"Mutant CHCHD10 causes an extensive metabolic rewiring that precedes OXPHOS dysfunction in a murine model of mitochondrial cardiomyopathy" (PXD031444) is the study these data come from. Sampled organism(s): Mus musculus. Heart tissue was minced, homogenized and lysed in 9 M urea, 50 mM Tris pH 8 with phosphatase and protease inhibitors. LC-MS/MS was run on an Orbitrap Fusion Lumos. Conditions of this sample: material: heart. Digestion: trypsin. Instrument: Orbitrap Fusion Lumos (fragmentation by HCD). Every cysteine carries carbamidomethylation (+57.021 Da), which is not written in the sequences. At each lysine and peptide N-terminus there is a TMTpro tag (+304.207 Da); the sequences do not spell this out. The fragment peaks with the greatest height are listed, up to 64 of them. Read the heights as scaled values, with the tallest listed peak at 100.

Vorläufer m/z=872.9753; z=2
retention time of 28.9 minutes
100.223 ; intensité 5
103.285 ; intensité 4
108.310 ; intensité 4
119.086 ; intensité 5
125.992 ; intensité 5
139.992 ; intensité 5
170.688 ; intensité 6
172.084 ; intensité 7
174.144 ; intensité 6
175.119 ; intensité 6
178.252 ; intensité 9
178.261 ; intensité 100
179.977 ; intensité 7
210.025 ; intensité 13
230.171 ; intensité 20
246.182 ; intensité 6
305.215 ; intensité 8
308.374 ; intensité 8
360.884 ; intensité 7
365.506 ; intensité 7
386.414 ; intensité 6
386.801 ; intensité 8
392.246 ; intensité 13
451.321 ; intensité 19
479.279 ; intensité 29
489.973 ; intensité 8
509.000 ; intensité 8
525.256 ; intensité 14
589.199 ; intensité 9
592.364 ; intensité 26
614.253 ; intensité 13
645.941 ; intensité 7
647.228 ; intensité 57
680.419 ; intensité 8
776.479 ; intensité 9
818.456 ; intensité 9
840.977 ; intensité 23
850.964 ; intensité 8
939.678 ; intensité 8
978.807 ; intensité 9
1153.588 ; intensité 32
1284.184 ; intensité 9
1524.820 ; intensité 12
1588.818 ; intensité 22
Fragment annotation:
| m/z | ion |
|---|---|
| 451.32 | y1+ |
| 680.42 | y3+ |
| 1153.59 | y7+ |
| 392.25 | b1+ |
| 479.28 | b2+ |
| 592.36 | b3+ |
| 818.46 | b5+ |
| 305.22 | intact tag |
First choice: SSLPECSTQK
Reliability: 0.99
Mods: only the fixed ones
Mass error: +2.2 ppm
Bond coverage: 6 of 9
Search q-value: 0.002
Protein match: Apoptotic chromatin condensation inducer in the nucleus (Acin1, Q9JIX8)
Position in protein: 508-517
Organism: Mus musculus
Neutral mass: 1743.936 Da
Order taken from the database: P4-E5, C6-S7, T8-Q9